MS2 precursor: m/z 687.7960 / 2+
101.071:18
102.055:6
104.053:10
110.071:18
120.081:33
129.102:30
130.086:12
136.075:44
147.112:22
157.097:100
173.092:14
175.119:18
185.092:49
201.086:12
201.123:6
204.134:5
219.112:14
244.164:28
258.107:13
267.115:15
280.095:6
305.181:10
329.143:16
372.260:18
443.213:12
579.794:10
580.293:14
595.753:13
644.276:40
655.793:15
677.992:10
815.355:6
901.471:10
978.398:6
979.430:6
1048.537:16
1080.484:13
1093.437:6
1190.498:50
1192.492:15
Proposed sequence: SPPDYSEYMTGK (0.99)
Mass error: -2.5 ppm
Explained intensity: 53%
Bond coverage: 7 of 11
From protein: Transcriptional repressor protein YY1 (YY1, P25490)
Protein's organism: Homo sapiens
Observed mass: 1373.577 Da
Residues whose order the peaks leave open: D4-Y5, S6-M9
Ions assigned: imm(E) (102.055), imm(M) (104.053), y1-H2O+ (129.102), y1-NH3+ (130.086), imm(Y) (136.075), y1+ (147.112), a2+ (157.097), b2+ (185.092), y2+ (204.134), y3+ (305.181), y10++ (595.753), y11++ (644.276), y7+ (815.355), y9+ (1093.437), y10+ (1190.498)

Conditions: The sample was prepared from Homo sapiens. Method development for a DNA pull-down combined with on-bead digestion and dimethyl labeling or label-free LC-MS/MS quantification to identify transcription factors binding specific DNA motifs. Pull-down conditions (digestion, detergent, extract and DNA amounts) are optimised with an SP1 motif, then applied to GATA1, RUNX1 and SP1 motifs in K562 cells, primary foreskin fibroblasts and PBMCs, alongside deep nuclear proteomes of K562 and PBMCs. Recorded for this sample: strain: K562; treatment: none (nuclear proteome); extract: nuclear extract, FASP digest; method: label-free, SAX fractionation; fraction: SAX pH 6. How were the ions fragmented? By HCD.